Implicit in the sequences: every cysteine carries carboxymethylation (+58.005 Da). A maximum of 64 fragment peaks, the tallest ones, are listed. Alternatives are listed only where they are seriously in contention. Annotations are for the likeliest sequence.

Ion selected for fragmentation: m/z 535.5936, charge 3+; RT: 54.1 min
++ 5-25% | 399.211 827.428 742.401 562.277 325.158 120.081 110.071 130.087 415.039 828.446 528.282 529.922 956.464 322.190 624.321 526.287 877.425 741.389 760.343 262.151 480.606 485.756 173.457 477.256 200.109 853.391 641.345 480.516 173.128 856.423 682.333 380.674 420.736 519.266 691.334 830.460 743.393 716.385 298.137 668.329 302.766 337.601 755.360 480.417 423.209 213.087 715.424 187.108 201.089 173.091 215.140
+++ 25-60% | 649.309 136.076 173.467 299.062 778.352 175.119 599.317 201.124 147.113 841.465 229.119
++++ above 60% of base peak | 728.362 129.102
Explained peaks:
y1 +R: 175.119
y2 +S: 262.151
y3 +H: 399.211
y3(2+): 200.109
y4 +Y: 562.277
y5 +S: 649.309
y5(2+): 325.158
y6 +E: 778.352
y7 +V: 877.425
b4: 528.282
b5 +A: 599.317
b6 +E: 728.362
b7 +V: 827.428
b8 +E: 956.464
y6-H2O: 760.343
y6-H2O(2+): 380.674
precursor-NH3(3+): 529.922
int. EA-CO: 173.091
int. EA: 201.089
int. EV-CO: 201.124
int. EV: 229.119
imm(H): 110.071
imm(Y): 136.076
First choice: ERLEAEVESYHSR - secure, 98%
Mods: none; Chemical formula: C67H105N21O25; Monoisotopic mass: 1603.7590 Da; Error: -0.0 ppm; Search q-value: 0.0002; Observed mass: 1603.759 Da

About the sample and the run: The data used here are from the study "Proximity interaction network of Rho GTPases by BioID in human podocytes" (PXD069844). The sample material stems from Homo sapiens. Sample conditions: material: immortalized podocytes, streptavidin pulldown; treatment: BioID bait Rac1; genotype: nucleotide-free mutant. Digestion of the proteins employed trypsin. These spectra were measured on Orbitrap Fusion.